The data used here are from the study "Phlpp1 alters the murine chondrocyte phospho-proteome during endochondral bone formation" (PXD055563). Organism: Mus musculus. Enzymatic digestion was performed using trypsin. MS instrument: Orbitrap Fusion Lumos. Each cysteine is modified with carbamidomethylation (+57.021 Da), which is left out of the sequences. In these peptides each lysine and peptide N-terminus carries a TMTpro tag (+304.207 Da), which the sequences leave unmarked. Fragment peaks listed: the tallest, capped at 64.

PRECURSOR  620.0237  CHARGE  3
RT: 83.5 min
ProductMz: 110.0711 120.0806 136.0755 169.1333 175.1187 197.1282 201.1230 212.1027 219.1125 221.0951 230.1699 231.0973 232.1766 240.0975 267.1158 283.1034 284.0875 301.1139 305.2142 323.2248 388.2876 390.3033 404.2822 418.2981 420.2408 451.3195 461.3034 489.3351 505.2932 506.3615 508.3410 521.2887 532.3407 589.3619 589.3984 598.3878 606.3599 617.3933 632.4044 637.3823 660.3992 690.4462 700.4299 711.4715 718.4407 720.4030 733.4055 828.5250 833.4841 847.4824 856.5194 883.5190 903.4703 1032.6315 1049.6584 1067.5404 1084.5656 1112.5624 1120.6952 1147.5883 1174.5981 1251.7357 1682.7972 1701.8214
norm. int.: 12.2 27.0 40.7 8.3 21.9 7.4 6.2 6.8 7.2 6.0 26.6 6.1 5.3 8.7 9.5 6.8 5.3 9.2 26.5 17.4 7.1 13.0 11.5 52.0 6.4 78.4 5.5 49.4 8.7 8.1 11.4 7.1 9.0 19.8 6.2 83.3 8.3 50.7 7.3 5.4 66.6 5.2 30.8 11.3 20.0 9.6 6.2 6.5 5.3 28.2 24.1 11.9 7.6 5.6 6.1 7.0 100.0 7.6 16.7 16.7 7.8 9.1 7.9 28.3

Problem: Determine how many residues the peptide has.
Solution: A total of 11 residues.

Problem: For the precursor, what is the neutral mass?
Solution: 1857.049 Da, found by subtracting 1.00728 from the m/z and multiplying the difference by 3.

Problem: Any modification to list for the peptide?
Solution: The answer is no.

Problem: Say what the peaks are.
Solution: y2 at 598.3878, y1 at 451.3195, b1 at 418.2981, b3 at 617.3933, b2 at 489.3351, b4-H2O at 700.4299, b5 at 847.4824, imm. F at 120.0806, cleaved tag at 305.2142, b4 at 718.4407, b8 at 1147.5883, a1 at 390.3033, y5 at 883.5190, y3 at 711.4715, internal QGD at 301.1139, a3 at 589.3984, internal TE at 231.0973, a4 at 690.4462

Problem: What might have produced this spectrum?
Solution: LAQTEQGDIFK, 0.99

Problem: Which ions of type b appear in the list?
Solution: b1, b2, b3, b4, b5 and b8.

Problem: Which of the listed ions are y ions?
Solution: y1, y2, y3 and y5.

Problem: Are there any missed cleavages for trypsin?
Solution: None.

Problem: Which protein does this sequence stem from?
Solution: Splicing factor 3B subunit 3 (Sf3b3, Q921M3), residues 302 to 312.